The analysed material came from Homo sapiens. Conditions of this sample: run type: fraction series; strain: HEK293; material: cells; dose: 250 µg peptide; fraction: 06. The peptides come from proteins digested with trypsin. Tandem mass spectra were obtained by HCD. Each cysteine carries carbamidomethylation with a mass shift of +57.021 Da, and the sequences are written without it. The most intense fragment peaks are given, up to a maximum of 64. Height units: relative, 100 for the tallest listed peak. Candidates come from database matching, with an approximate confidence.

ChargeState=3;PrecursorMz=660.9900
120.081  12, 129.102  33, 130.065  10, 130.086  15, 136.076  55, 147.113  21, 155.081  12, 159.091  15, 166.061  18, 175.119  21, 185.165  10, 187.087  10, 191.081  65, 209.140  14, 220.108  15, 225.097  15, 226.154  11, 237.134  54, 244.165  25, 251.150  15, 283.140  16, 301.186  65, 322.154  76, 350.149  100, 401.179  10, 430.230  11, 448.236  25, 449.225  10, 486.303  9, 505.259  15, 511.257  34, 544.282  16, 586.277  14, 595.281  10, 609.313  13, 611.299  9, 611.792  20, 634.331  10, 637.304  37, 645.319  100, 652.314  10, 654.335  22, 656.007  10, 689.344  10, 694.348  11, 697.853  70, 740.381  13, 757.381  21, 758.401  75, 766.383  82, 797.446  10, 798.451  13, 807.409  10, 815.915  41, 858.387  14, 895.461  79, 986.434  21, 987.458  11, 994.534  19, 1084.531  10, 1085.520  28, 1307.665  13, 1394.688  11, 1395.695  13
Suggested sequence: YWVHSGQQVHLGSAEGPK isolated at M+1
Assignment confidence: 90%
Mods: none | Chemical formula: C89H130N26O26 | Share of listed intensity explained: 77% | Bond coverage: 13 of 17 | Protein: Biotin--protein ligase (HLCS, P50747) | Position in protein: 666-683 | Taxon: Homo sapiens | Precursor neutral mass: 1979.948 Da (M+1 peak) | Order not fixed by the main ion series: Y1-W2, G6-Q7, G12-A14
Peak identities: y7 = 645.319, b2 = 350.149, y15++ = 766.383, y9 = 895.461, a2 = 322.154, y8 = 758.401, y14++ = 697.853, y3 = 301.186, imm. Y = 136.076, int. VH = 237.134, y16++ = 815.915, y15+++ = 511.257, y1-H2O = 129.102, b9 = 1085.520, y9++ = 448.236, y2 = 244.165, y13++ = 654.335, y15-H2O++ = 757.381, y1 = 147.113, b8 = 986.434, b10++ = 611.792, y10 = 994.534, y16+++ = 544.282, y1-NH3 = 130.086, int. HL = 251.150, int. HS = 225.097, imm. W = 159.091, int. VH-CO = 209.140, b4 = 586.277, b7 = 858.387, y13 = 1307.665, y14 isotope = 1395.695, int. GP = 155.081, y2-H2O = 226.154, y14 = 1394.688, y4 = 430.230, y16-NH3++ = 807.409, int. SGQQ = 401.179, y14-NH3++ = 689.344